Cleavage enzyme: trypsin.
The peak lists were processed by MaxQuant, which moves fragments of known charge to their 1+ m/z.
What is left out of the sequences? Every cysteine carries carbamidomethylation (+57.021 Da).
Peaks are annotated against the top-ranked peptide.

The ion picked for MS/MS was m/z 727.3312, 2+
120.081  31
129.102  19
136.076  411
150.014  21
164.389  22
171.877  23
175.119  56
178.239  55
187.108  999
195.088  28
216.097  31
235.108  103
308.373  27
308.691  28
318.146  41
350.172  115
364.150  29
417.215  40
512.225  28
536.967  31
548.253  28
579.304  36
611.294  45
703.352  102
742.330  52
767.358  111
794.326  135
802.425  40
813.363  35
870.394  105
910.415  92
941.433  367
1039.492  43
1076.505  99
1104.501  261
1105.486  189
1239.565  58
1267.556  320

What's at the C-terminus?
It is alanine (A).

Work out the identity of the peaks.
187.108: y2+ +PA | 350.172: y3+ +Y | 195.088: b2+ +GH | 512.225: b5+ +PGY | 611.294: b6+ +V | 742.330: b7+ +M | 813.363: b8+ +A | 870.394: b9+ +G | 941.433: b10+ +A | 1104.501: b11+ +Y | 1267.556: b12+ +Y | 1076.505: a11+ | 1239.565: a12+ | 235.108: AY internal | 318.146: PGY internal | 417.215: PGYV internal | 548.253: PGYVM internal | 136.076: immonium Y

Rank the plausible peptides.
#1 GHPGYVMAGAYYPA - 0.99